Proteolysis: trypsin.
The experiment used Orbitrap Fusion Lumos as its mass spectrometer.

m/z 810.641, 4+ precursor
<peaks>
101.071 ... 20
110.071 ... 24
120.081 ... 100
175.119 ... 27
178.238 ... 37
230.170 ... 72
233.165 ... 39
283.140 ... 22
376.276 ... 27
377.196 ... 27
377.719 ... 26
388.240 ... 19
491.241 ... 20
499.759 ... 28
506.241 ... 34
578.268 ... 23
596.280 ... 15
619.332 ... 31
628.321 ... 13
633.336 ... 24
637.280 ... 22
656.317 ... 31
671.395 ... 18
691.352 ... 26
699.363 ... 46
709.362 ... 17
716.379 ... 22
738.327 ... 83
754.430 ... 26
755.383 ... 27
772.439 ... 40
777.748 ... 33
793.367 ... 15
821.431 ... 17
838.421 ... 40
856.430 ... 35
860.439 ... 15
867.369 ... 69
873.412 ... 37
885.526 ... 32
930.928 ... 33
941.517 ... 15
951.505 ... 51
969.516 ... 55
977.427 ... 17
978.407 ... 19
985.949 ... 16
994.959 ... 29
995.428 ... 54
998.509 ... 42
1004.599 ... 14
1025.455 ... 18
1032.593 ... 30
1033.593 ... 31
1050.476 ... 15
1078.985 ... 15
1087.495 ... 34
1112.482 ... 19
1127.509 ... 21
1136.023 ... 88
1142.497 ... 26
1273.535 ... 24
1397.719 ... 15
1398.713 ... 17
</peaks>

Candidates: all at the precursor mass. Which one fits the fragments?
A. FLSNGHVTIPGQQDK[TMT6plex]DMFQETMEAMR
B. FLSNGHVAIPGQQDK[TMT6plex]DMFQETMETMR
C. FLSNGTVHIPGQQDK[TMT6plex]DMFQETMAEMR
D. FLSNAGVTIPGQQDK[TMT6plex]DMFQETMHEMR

The answer is A.

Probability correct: 0.99
Matched peaks: y1 (175.12), y3 (377.20), y4 (506.24), y5 (637.28), y6 (738.33), y7 (867.37), y8 (995.43), y9 (1142.50), y10 (1273.54), y12++ (873.41), y13++ (930.93), y14++ (994.96), y16++ (1087.50), y17++ (1136.02), b6 (656.32), b7 (755.38), b8 (856.43), b9 (969.52), y8-H2O (977.43), y8-NH3 (978.41), y14-H2O++ (985.95), y15-NH3++ (1050.48), y16-NH3++ (1078.99), y17-NH3++ (1127.51), b8-H2O (838.42), b9-H2O (951.51), a2 (233.17), a6 (628.32), a9 (941.52), internal PGQ (283.14), internal QDK[TMT6plex]D (716.38), immonium Q (101.07), immonium H (110.07), immonium F (120.08), tag ion (230.17)